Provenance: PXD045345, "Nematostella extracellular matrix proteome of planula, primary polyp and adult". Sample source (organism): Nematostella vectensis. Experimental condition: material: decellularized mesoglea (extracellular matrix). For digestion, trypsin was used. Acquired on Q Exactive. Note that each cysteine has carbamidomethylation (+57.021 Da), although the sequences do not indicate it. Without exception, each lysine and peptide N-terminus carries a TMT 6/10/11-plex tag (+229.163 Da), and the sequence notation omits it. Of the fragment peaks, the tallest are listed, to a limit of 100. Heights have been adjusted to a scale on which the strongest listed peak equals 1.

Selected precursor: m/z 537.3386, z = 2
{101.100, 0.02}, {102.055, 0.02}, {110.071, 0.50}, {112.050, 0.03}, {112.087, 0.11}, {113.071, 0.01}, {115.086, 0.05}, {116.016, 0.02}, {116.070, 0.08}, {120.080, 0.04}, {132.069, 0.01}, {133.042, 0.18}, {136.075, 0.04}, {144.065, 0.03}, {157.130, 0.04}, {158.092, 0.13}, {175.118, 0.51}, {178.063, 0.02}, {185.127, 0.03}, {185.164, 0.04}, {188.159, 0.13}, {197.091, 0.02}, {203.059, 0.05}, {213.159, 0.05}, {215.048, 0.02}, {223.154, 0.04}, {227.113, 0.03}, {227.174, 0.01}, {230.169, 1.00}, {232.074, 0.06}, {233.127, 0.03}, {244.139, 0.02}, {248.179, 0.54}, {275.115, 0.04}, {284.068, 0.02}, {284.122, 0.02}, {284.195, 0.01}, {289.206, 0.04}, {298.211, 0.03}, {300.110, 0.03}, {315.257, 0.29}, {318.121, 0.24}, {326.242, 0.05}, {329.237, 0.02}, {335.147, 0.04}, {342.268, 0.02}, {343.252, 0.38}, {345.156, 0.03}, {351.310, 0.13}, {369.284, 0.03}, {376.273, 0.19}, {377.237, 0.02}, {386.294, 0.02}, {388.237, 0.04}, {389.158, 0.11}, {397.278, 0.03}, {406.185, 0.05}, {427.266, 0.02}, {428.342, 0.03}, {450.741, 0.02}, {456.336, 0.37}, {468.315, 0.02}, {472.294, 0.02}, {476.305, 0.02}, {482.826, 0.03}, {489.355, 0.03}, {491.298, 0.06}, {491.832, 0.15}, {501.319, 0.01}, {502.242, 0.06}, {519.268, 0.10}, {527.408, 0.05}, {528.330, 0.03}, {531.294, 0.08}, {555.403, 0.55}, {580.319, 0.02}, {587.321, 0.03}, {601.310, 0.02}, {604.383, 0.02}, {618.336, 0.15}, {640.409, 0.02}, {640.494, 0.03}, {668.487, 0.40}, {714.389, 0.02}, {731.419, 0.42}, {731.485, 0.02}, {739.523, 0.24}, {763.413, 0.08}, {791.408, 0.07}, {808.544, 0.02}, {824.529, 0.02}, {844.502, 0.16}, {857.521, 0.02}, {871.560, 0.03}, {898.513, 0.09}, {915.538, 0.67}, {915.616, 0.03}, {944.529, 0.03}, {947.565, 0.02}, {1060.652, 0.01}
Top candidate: ILVLACR
Assignment confidence: almost certain
Formula: C45[13C]4H89N12[15N]O11S | Intensity explained: 58% | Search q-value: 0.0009 | Protein's organism: Nematostella vectensis | Observed mass: 1072.663 Da | Stretches of unproven order: none
Peak annotations: 230.169: intact tag, 555.403: b3, 175.118: y1, 731.419: y6, 668.487: b4, 343.252: b1, 456.336: b2, 315.257: a1, 318.121: y2-NH3, 739.523: b5, 133.042: immonium C(cam), 618.336: y5, 158.092: y1-NH3, 389.158: y3-NH3, 112.087: immonium R-NH3, 519.268: y4, 232.074: int. AC, 502.242: y4-NH3, 213.159: int. LV, 326.242: int. LVL, 527.408: a3, 406.185: y3, 335.147: y2, 185.164: int. LV-CO, 185.127: int. LA, 428.342: a2, 397.278: int. LVLA, 640.494: a4, 345.156: int. LAC, 528.330: parent-H2O^2, 714.389: y6-NH3, 601.310: y5-NH3, 284.195: int. VLA